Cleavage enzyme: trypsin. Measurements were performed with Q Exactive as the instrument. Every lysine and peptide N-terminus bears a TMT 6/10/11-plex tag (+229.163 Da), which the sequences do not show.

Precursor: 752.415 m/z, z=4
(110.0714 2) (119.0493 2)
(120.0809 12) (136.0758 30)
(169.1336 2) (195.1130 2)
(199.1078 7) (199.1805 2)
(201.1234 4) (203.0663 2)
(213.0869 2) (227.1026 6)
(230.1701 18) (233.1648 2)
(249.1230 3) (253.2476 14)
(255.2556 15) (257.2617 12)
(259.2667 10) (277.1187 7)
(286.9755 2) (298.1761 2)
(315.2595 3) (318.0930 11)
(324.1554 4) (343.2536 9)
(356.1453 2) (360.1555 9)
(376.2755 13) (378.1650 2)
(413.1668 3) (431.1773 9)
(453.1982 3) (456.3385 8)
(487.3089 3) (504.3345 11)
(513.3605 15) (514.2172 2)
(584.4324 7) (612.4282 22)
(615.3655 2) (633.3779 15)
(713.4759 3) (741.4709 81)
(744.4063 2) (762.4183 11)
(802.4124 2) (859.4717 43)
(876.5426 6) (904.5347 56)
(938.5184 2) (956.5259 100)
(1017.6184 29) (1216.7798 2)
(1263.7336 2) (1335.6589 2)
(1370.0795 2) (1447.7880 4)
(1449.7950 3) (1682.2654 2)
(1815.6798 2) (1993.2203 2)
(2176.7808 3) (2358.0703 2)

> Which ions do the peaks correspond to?
376.2755 → y1 +K
504.3345 → y2 +Q
633.3779 → y3 +E
762.4183 → y4 +E
859.4717 → y5 +P
956.5259 → y6 +P
343.2536 → b1 +L
456.3385 → b2 +I
513.3605 → b3 +G
612.4282 → b4 +V
741.4709 → b5 +E
904.5347 → b6 +Y
1017.6184 → b7 +I
1447.7880 → b11
487.3089 → y2-NH3
615.3655 → y3-H2O
744.4063 → y4-H2O
938.5184 → y6-H2O
315.2595 → a1
584.4324 → a4
713.4759 → a5
876.5426 → a6
195.1130 → int(PP)
199.1078 → int(PE-CO)
201.1234 → int(IS)
203.0663 → int(SD)
227.1026 → int(PE)
249.1230 → int(FE-CO)
277.1187 → int(FE)
318.0930 → int(SDD)
324.1554 → int(PPE)
356.1453 → int(PEE)
360.1555 → int(FET-H2O)
378.1650 → int(FET)
431.1773 → int(ISDD)
453.1982 → int(PPEE)
120.0809 → imm. F
136.0758 → imm. Y
230.1701 → intact tag

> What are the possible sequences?
LIGVEYIISDDIFETLPPEEQK (0.99)

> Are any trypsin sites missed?
Zero missed sites.

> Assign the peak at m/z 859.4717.
m/z 859.4717 represents y5, namely the last 5 residues (PEEQK), charge 1+.

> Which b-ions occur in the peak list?
b1, b2, b3, b4, b5, b6, b7 and b11.

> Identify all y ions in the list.
y1, y2, y3, y4, y5 and y6.